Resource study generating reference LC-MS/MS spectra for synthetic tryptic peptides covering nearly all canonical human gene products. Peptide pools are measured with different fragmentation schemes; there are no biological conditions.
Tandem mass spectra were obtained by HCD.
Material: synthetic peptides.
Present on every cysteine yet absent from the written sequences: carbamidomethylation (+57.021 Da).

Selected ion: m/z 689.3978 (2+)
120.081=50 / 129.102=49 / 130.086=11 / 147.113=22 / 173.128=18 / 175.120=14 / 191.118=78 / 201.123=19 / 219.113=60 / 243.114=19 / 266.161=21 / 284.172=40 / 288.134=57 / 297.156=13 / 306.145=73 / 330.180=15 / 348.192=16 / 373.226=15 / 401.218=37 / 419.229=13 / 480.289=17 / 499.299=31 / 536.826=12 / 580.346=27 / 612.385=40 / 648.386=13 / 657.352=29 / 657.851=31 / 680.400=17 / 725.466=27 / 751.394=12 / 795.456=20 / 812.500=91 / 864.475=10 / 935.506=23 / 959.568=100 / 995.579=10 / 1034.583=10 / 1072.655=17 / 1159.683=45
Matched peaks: F immonium (120.08), y1-H2O+ (129.10), y1-NH3+ (130.09), y1+ (147.11), internal SL-CO (173.13), a2+ (191.12), internal SL (201.12), b2+ (219.11), y2-H2O+ (266.16), y2+ (284.17), b3-H2O+ (288.13), b3+ (306.15), internal FSL-H2O (330.18), internal FSL (348.19), b4-H2O+ (401.22), b4+ (419.23), y8++ (480.29), y4+ (499.30), y9++ (536.83), y10++ (580.35), y5+ (612.39), y6+ (725.47), y7+ (812.50), y8+ (959.57), y9+ (1072.66), y10+ (1159.68)
Putative IDs:
* AFSLFSILSKHK [99%]
Mods: none; Molecular formula: C66H104N16O16; Precursor error: -0.4 ppm; Cleavages seen: 9 of 11; Order not fixed by the main ion series: A1-F2, S9-K10